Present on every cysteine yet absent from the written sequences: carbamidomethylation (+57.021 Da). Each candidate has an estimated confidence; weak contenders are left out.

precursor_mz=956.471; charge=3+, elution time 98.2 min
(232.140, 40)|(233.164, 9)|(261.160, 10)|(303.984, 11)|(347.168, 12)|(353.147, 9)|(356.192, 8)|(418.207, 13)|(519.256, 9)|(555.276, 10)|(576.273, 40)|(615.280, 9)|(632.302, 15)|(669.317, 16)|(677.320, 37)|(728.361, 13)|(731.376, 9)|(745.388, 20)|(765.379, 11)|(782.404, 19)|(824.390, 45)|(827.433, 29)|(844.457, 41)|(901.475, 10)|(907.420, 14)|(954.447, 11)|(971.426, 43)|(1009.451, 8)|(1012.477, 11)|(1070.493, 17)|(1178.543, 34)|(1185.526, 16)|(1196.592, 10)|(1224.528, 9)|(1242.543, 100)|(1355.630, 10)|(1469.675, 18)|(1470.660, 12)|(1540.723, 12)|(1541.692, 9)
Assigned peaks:
ion	m/z
y2	232.140
y3	347.168
y4	418.207
y5	519.256
y6	576.273
y7	677.320
y8	824.390
y9	971.426
y10	1070.493
y11	1185.526
y12	1242.543
y13	1355.630
y14	1469.675
y15	1540.723
y20++	1012.477
b2	261.160
b5	632.302
b6	745.388
b7	844.457
b8	901.475
y12-CH4SO	1178.543
y12-H2O	1224.528
y13-H2O++	669.317
b5-NH3	615.280
b6-NH3	728.361
b7-NH3	827.433
b11-H2O	1196.592
a2	233.164
int NQL	356.192
Assignment: LFENQLVGPESIANIGDVM(+15.99)FTGTADGR
Estimated confidence: 99%
Modified residues: oxidation on M19
Monoisotopic mass: 2866.3807 Da
Intensity explained: 84%
Cleavages seen: 19 of 26
Protein match: Adipocyte plasma membrane-associated protein (APMAP, Q3T0E5)
Residues: 93-119
Protein's organism: Bos taurus
Observed mass: 2866.391 Da

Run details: The sample comes from Bos taurus. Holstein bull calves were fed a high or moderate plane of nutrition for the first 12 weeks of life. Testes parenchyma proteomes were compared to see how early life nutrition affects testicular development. The sample: material: testes parenchyma. Cleavage enzyme: trypsin. Instrument used: Q Exactive. Fragmentation used: HCD.